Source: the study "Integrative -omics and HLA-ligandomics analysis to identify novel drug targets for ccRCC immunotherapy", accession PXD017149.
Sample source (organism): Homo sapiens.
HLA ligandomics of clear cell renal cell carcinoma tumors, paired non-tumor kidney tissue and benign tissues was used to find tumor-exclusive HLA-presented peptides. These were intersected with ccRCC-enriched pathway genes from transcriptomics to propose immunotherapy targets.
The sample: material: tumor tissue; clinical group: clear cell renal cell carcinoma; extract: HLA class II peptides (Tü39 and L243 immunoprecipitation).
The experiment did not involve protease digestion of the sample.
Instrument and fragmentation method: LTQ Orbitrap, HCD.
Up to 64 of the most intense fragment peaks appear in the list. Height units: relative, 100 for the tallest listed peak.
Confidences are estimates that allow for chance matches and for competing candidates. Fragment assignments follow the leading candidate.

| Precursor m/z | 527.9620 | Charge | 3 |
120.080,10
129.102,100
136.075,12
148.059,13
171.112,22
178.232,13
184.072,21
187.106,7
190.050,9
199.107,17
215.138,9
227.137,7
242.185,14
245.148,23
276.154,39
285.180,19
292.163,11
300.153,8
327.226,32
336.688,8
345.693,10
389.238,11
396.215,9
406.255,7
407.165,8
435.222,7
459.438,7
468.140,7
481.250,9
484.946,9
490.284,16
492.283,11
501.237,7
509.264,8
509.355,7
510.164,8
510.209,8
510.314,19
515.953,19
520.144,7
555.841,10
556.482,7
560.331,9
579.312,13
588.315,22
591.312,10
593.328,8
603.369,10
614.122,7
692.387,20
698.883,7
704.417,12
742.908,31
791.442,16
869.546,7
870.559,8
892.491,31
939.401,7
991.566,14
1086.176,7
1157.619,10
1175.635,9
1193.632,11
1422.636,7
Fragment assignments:
imm. Y: 136.075
y1: 148.059
a2: 171.112
b2: 199.107
int(TL): 215.138
int(IK): 242.185
y2: 276.154
int(YK): 292.163
b3: 300.153
b6-H2O 2+: 336.688
b6 2+: 345.693
y3: 389.238
b7 2+: 396.215
b9-H2O 2+: 481.250
y4: 490.284
int(TYKV): 492.283
y10 2+: 560.331
b11-H2O 2+: 588.315
b5: 591.312
y5: 603.369
y12 2+: 692.387
y6: 704.417
y13 2+: 742.908
parent 2+: 791.442
y8: 892.491
y9: 991.566
b11-H2O: 1175.635
b11: 1193.632
Possible sequences:
  PTTYKVTSTLTIKE, probability 99%
Chemical formula: C71H120N16O24 | Theoretical neutral mass: 1580.8661 Da | Error: -1.2 ppm